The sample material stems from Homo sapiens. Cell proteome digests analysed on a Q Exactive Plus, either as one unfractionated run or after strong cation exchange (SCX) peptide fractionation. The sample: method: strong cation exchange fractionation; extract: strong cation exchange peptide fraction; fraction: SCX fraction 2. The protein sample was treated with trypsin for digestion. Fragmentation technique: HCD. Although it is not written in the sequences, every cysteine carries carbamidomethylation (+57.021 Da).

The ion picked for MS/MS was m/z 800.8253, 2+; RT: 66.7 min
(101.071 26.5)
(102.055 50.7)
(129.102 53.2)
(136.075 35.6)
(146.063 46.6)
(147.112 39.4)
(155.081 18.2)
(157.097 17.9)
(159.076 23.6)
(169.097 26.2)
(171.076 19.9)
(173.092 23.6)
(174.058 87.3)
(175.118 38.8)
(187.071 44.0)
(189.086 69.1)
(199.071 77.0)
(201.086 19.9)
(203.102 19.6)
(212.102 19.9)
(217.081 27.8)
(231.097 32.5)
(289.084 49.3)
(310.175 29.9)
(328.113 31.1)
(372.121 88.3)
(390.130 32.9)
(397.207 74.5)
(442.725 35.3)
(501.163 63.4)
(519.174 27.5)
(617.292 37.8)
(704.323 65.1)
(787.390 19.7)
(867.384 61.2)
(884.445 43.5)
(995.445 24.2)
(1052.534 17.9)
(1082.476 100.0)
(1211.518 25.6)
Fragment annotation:
m/z 101.071: imm Q
m/z 102.055: imm E
m/z 129.102: y1-H2O
m/z 136.075: imm Y
m/z 146.063: a1
m/z 147.112: y1
m/z 174.058: b1
m/z 189.086: int. DT-CO
m/z 199.071: int. DT-H2O
m/z 203.102: int. TE-CO
m/z 217.081: int. DT
m/z 231.097: int. TE
m/z 289.084: b2
m/z 310.175: y2
m/z 372.121: b3-H2O
m/z 390.130: b3
m/z 397.207: y3
m/z 501.163: b4-H2O
m/z 519.174: b4
m/z 617.292: y5
m/z 704.323: y6
m/z 867.384: y7
m/z 995.445: y8
m/z 1082.476: y9
m/z 1211.518: y10
Peptide: [Acetyl]-MDTESQYSGYSYK
Assignment confidence: high
Mods: acetylation on the N-terminus
Formula: C69H97N15O27S
Calculated mass: 1599.6399 Da
Precursor mass error: -2.4 ppm
Share of listed intensity explained: 76%
Protein match: Vang-like protein 2 (VANGL2, Q9ULK5)
Order taken from the database: G9-Y10